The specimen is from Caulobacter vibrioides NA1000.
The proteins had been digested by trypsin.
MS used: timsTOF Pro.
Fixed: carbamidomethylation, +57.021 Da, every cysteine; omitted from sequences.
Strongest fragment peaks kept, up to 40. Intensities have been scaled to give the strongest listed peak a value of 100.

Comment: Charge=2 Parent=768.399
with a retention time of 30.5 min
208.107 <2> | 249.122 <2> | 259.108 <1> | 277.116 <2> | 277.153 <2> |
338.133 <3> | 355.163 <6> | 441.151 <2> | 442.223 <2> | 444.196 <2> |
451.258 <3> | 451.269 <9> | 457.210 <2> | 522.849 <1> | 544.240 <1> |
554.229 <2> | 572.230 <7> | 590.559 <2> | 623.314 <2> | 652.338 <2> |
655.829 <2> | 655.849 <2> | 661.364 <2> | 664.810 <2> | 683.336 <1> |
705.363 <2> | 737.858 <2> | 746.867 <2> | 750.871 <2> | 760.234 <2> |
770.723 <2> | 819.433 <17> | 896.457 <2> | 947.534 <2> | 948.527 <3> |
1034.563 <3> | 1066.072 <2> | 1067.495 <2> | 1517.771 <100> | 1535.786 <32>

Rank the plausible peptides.
QPEFSKPVGDYIR, 0.99

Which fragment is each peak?
208.107 [b2-H2O], 338.133 [b3-NH3], 355.163 [b3], 451.269 [y3], 572.230 [b5-NH3], 623.314 [y5], 655.849 [y11++], 705.363 [y6-NH3], 819.433 [y7], 896.457 [b8-NH3], 947.534 [y8], 1034.563 [y9], 1535.786 [prec]

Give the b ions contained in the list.
b3.